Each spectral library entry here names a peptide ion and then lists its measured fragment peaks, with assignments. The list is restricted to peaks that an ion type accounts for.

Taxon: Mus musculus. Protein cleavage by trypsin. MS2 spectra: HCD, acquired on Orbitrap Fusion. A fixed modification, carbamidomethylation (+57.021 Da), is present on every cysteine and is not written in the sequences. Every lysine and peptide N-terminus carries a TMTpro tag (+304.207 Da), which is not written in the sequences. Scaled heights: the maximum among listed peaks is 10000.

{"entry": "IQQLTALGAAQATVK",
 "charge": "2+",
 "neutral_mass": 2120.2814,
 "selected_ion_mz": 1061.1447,
 "mz_values": [305.215,390.303,418.299,451.319,546.357,550.391,651.434,674.413,722.471,787.501,850.530,888.547,959.583,1049.626,1072.661],
 "intensity_values": [7205,3327,7703,10000,3265,2347,2711,4618,2068,2855,2097,4143,5724,3038,3446],
 "label": ["tag ion","a1","b1","y1","b2","y2","y3","b3","y4","b4","y5","b5","b6","y8","b7"]}
Confidence in the match: 0.99

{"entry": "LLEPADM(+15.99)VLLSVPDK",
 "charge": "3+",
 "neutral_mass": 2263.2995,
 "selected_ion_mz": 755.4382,
 "mz_values": [102.055,284.125,305.216,332.206,418.300,431.161,451.322,531.385,566.346,660.429,663.402,828.516,849.505,925.527,943.545,1090.581,1189.649],
 "intensity_values": [687,3000,1218,906,2126,3696,10000,2245,928,8340,9639,1935,850,674,2183,2452,1678],
 "label": ["Imm-E","PAD internal","tag ion","y3++","b1","PADM(+15.99) internal","y1","b2","y2","b3","y3","b5","y5","b6-H2O","b6","b7","b8"]}
Confidence in the match: 0.99

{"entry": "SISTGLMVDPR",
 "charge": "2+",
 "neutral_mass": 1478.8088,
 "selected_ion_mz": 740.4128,
 "mz_values": [112.087,158.093,175.119,213.087,254.162,255.146,272.172,305.215,370.172,392.248,505.332,592.366,675.401,693.415,750.435,863.521,994.560,1093.631,1208.656],
 "intensity_values": [163,223,2070,159,349,523,10000,316,140,447,314,360,129,181,389,447,605,195,1664],
 "label": ["Imm-R-NH3","y1-NH3","y1","DP internal","y2-H2O","y2-NH3","y2","tag ion","y3-NH3","b1","b2","b3","b4-H2O","b4","b5","b6","b7","b8","b9"]}
Confidence in the match: 0.99

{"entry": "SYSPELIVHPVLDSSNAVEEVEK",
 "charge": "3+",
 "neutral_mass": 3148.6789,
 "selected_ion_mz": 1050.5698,
 "mz_values": [110.072,392.248,451.321,580.364,642.344,665.870,679.435,763.936,808.477,868.440,937.520,981.522,1094.607,1193.677],
 "intensity_values": [7801,6048,4042,3405,6062,2613,2169,2331,2970,10000,3349,7615,6092,6813],
 "label": ["Imm-H","b1","y1","y2","b3","b9++","y3","b11++","y4","b5","y5","b6","b7","b8"]}
Confidence in the match: 0.99